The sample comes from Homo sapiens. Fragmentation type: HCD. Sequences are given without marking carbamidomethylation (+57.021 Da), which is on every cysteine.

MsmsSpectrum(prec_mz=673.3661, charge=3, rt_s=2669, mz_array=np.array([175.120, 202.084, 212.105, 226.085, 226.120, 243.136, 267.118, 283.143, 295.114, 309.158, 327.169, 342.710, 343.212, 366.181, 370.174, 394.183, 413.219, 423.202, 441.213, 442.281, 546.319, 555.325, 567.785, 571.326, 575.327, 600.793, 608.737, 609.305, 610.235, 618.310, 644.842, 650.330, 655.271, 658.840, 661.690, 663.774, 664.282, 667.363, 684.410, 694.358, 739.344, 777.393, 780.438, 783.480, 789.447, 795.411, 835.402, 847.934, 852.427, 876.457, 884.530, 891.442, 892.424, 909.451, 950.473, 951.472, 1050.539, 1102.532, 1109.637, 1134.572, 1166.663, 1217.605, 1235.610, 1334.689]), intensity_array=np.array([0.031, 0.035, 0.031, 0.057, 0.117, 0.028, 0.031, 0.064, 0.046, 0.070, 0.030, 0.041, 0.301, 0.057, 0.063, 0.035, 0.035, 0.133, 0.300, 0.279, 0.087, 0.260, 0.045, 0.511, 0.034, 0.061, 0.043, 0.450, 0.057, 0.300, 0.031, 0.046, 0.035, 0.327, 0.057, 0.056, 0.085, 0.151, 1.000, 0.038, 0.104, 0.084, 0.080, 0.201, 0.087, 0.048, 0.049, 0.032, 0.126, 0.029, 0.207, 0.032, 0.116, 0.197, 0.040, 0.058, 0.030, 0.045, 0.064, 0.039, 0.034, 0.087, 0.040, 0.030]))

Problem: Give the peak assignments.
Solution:
mz,ion
175.120,y1
202.084,internal NS
212.105,internal PN
226.120,internal PQ
243.136,internal LE
283.143,b3
309.158,internal PQT-H2O
327.169,internal PQT
342.710,y6++
343.212,y3
370.174,b4
413.219,a5
423.202,b5-H2O
441.213,b5
442.281,y4
546.319,y10-H2O++
555.325,y10++
571.326,y5
575.327,y11-NH3++
667.363,precursor-H2O+++
684.410,y6
739.344,b8
780.438,y15-H2O++
783.480,y7
789.447,y15++
835.402,b9-NH3
852.427,b9
884.530,y8
891.442,b10-H2O
892.424,b10-NH3
909.451,b10
1109.637,y10
1134.572,b12
1166.663,y11
1217.605,b13-H2O
1235.610,b13
1334.689,b14

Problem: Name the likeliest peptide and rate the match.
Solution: APNSAPSNLGPQTVLEVPAR [very high]

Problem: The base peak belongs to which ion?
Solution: That's y6 at m/z 684.410, in other words the last 6 residues (LEVPAR), charge 1+.

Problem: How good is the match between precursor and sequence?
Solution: The m/z calculates to 673.3604, so the error is +8.5 ppm.

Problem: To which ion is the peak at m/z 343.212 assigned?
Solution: That's y3 at m/z 343.212, in other words the last 3 residues (PAR), charge 1+.

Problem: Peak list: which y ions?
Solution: y1, y3, y4, y5, y6, y7, y8, y10, y11 and y15.